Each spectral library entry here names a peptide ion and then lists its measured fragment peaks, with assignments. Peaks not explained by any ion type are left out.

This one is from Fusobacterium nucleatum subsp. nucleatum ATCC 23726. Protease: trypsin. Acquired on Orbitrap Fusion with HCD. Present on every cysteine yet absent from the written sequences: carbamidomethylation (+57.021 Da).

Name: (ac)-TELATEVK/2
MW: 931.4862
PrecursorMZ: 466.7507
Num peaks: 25
102.054 19 Imm-E
116.070 44 a1
129.102 100 y1-H2O
130.086 41 y1-NH3
147.112 87 y1
245.113 71 a2
246.181 57 y2
255.097 27 b2-H2O
268.166 10 int. LAT-H2O
273.108 40 b2
284.125 25 int. ATE-H2O
286.176 11 int. LAT
302.136 21 int. ATE
330.167 8 int. TEV
357.211 17 y3-H2O
375.225 10 y3
386.194 9 b3
401.205 7 int. ATEV
415.221 14 int. ELAT
457.226 6 b4
476.272 35 y4
529.296 8 y5-H2O
547.310 50 y5
660.392 50 y6
789.434 18 y7
Reliability: very likely

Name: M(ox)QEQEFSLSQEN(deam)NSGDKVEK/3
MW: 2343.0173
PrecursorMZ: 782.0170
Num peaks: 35
212.103 41 b2-CH4SO
259.072 27 b2-NH3
276.102 94 b2
276.158 33 y2
341.149 47 b3-CH4SO
375.225 34 y3
405.152 68 b3
503.323 72 y4
533.210 34 b4
552.244 18 y10-NH3²⁺
616.291 47 y11-NH3²⁺
645.237 22 b5-NH3
662.256 58 b5
668.311 34 y12²⁺
675.362 56 y6
716.341 22 y13-NH3²⁺
762.400 68 y7
768.381 30 y14²⁺
809.328 32 b6
841.889 27 y15²⁺
876.441 71 y8
878.356 44 b7-H2O
896.354 29 b7
973.456 27 y9-H2O
974.438 37 y9-NH3
991.481 93 y9
1102.514 25 y10-H2O
1103.499 30 y10-NH3
1120.532 100 y10
1231.540 41 y11-NH3
1248.589 28 y11
1317.612 22 y12-H2O
1318.599 23 y12-NH3
1335.610 96 y12
1448.692 20 y13
Reliability: very likely
Next best: M(ox)QEQEFSLSQENN(deam)SGDKVEK (long shot)